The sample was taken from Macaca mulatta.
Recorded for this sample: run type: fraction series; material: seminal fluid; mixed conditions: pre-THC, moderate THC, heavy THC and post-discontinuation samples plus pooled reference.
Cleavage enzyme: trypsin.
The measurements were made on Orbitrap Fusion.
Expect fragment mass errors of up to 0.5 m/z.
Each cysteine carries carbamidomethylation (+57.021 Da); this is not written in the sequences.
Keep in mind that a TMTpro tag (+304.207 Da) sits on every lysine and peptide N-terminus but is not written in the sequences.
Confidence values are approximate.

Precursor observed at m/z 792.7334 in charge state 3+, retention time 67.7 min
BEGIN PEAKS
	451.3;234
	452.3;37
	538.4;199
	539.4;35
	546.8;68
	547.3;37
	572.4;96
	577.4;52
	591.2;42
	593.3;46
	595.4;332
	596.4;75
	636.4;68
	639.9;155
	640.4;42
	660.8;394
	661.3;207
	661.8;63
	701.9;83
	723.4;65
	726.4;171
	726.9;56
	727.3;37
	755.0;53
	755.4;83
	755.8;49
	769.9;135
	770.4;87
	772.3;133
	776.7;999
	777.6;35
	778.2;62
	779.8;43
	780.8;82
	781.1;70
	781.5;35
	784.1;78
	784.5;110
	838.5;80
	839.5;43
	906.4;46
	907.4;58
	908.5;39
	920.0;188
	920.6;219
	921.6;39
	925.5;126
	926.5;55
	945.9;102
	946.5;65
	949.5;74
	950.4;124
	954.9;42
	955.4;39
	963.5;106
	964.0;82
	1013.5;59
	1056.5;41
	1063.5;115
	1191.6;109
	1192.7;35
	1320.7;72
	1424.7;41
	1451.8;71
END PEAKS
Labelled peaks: y1 +K 451.3, y2 +S 538.4, y3 +G 595.4, y4 +Q 723.4, y5 +D 838.5, y6 +S 925.5, y7 +M 1056.5, y8++ +E 593.3, b6 950.4, b7 +L 1063.5, b8 +Q 1191.6, b9 +E 1320.7, b9++ 660.8, b10 +M 1451.8, b10++ 726.4, b14++ 920.0, b15++ +S 963.5, y3-H2O 577.4, y6-H2O 907.4, y1 13C 452.3, y2 13C 539.4, y5 13C 839.5, y6 13C 926.5, b8 13C 1192.7
Rank 1: TVSDNELQEMSDQGSK, 99%
Mods: only the fixed ones; Calculated mass: 2375.1772 Da; Error: +0.5 ppm; Bonds covered: 10 of 15; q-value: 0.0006; Species: Macaca mulatta; Neutral mass: 2375.178 Da; Specificity: one end was not made by the enzyme